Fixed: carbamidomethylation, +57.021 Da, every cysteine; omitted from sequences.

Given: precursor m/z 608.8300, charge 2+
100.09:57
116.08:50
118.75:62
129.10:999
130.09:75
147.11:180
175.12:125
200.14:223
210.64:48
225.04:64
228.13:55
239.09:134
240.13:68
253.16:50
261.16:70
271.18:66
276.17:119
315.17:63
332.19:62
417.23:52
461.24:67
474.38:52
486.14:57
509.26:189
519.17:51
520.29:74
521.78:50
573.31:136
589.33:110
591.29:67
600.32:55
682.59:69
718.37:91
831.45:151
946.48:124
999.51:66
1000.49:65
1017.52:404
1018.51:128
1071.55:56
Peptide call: AKADLEKENAK
Conf.: 99%
Precursor error: -0.4 ppm; Matched intensity: 68%; Backbone bonds with an ion: 10 of 10; Observed mass: 1215.645 Da; Order not shown by the fragments: none
Identified fragments:
- 147.11: y1
- 332.19: y3
- 461.24: y4
- 589.33: y5
- 718.37: y6
- 831.45: y7
- 946.48: y8
- 1017.52: y9
- 509.26: y9²⁺
- 573.31: y10²⁺
- 200.14: b2
- 271.18: b3
- 999.51: b9
- 129.10: y1-H2O
- 130.09: y1-NH3
- 315.17: y3-NH3
- 1000.49: y9-NH3
- 253.16: b3-H2O
- 600.32: p-NH3²⁺

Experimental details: Origin (species): Marchantia polymorpha. Sample conditions: run type: fraction series; material: thallus with rhizoids; pooled conditions: Tak-1, Tak-2, Mpfer-1, Mpmri-1; extract: strong cation exchange fractionation; fraction: SCX fraction 8. Peptides were produced with trypsin as the protease. The spectra come from Q Exactive Plus, and fragmentation was by HCD.